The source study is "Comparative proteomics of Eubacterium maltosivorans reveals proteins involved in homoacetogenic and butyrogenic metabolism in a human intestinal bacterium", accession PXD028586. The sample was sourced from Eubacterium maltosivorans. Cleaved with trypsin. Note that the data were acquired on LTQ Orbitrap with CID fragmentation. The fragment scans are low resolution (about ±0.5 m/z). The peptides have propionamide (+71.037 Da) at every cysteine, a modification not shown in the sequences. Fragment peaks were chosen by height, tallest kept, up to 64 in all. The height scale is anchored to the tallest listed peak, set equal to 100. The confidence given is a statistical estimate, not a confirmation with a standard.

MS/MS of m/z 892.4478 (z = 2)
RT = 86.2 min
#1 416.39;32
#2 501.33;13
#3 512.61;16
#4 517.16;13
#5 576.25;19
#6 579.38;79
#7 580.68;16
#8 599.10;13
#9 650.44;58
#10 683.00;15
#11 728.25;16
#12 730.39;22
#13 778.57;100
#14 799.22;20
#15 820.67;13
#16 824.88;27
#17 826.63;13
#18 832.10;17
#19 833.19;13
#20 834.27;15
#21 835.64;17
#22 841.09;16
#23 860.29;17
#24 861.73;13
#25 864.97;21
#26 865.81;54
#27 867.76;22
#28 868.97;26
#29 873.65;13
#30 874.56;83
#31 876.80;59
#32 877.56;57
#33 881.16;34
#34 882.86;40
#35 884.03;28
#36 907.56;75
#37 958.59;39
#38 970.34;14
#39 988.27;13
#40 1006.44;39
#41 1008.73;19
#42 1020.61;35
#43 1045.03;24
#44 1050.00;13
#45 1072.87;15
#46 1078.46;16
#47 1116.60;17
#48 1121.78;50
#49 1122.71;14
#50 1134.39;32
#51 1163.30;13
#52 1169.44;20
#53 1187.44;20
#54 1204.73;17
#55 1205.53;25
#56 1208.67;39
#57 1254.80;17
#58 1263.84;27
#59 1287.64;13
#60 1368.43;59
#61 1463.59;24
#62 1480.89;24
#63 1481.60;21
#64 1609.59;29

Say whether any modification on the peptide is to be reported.
Yes, it carries oxidation on M4.

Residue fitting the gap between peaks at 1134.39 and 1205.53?
Between the peaks lies a gap of 71.14, matching alanine (A), for which the residue mass is 71.04.

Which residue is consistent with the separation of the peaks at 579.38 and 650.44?
The two peaks differ by 71.06; this matches alanine (A), residue mass 71.04.

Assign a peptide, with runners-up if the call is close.
VSEM[Oxidation]LSTLEGAAYIQR
Conf.: 0.99

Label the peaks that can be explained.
{"416.39": "y3", "576.25": "b5", "579.38": "y4", "650.44": "y5", "778.57": "y7", "907.56": "y8", "1006.44": "b9", "1020.61": "y9", "1116.60": "b11-H2O", "1121.78": "y10", "1122.71": "y10 isotope", "1134.39": "b11", "1205.53": "b12", "1208.67": "y11", "1481.60": "b14"}

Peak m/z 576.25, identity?
At m/z 576.25 the ion is b5, which denotes the first 5 residues (VSEML), charge 1+.

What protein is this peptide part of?
2-oxoglutarate oxidoreductase (CPZ25_019425, A0A4V1GMI4), residues 160 to 175.